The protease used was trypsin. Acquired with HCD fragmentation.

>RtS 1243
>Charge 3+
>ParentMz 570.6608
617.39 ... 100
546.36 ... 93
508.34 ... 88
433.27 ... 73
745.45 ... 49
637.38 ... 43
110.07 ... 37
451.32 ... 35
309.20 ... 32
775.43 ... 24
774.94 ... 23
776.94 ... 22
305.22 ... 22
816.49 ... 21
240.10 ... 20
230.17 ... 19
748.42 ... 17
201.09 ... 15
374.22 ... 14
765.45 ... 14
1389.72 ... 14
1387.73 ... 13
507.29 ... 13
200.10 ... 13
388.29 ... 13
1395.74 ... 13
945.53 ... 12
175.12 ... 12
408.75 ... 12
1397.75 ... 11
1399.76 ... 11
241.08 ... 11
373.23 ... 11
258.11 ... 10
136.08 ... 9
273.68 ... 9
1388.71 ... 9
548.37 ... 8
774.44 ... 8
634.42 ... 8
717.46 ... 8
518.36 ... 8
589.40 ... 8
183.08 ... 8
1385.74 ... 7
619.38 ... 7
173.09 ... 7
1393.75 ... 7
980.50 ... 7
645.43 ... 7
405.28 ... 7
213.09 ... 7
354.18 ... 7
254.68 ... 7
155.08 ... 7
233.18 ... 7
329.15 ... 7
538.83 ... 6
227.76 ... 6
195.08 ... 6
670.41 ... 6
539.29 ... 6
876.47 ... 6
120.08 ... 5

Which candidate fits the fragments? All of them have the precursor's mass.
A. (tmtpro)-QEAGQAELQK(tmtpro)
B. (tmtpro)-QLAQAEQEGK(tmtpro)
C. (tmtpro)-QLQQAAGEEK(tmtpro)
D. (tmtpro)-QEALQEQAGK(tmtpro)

B = (tmtpro)-QLAQAEQEGK(tmtpro). Compare the matched b and y ions: 2 for A, 11 for B, 3 for C and 4 for D.

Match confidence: high, 99%
Peak labels: 617.39 [b3], 546.36 [b2], 508.34 [y2], 433.27 [b1], 745.45 [b4], 637.38 [y3], 451.32 [y1], 305.22 [intact tag], 816.49 [b5], 240.10 [int(EQ-H2O)], 748.42 [y4-NH3], 201.09 [int(AE)], 374.22 [y4-H2O++], 765.45 [y4], 200.10 [int(AQ)], 945.53 [b6], 258.11 [int(EQ)], 717.46 [a4], 518.36 [a2], 589.40 [a3], 183.08 [int(AE-H2O)], 619.38 [y3-H2O], 173.09 [int(AE-CO)], 405.28 [a1], 254.68 [y2++], 329.15 [int(QAE)], 876.47 [y5-H2O]